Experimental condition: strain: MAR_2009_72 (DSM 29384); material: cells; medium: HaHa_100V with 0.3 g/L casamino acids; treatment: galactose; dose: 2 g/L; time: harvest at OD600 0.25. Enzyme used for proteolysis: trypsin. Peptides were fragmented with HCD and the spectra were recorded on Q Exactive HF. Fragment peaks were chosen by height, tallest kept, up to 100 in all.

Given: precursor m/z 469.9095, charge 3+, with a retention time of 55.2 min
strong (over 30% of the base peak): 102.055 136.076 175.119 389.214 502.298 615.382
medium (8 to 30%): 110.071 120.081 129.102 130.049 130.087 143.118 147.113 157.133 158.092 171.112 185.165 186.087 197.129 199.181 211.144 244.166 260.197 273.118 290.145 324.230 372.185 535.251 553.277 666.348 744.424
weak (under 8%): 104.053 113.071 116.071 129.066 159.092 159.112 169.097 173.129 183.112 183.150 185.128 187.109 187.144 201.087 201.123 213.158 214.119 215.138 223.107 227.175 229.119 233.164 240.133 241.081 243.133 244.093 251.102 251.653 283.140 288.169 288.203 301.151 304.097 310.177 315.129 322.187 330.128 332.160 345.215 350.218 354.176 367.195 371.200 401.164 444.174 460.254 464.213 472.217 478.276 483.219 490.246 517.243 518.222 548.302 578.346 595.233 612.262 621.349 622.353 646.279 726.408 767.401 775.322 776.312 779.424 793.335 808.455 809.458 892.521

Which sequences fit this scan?
1) YSVNAEELLVDR - very strong

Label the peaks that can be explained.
{"immonium E": 102.06, "immonium Y": 136.08, "y1-NH3": 158.09, "internal SV-CO": 159.11, "internal SV-H2O": 169.10, "y1": 175.12, "internal LV-CO": 185.17, "internal NA": 186.09, "internal SV": 187.11, "internal LL-CO": 199.18, "internal AE": 201.09, "internal LV": 213.16, "internal VN": 214.12, "internal EL-CO": 215.14, "a2": 223.11, "internal LL": 227.18, "internal EL": 243.13, "b2": 251.10, "y4 2+": 251.65, "y2-NH3": 273.12, "internal SVN-H2O": 283.14, "y2": 290.15, "internal SVN": 301.15, "internal NAE": 315.13, "internal AEE": 330.13, "b3-H2O": 332.16, "y3-H2O": 371.20, "y3-NH3": 372.19, "y3": 389.21, "internal NAEE": 444.17, "b4": 464.21, "y4": 502.30, "b5-H2O": 517.24, "b5-NH3": 518.22, "b5": 535.25, "y5": 615.38, "b6-H2O": 646.28, "y6-H2O": 726.41, "y6": 744.42, "b7-H2O": 775.32, "b7-NH3": 776.31, "b7": 793.34}

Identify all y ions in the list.
y1, y2, y3, y4, y5 and y6.

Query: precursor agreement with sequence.
The deviation from the calculated m/z of 469.9087 is +1.8 ppm.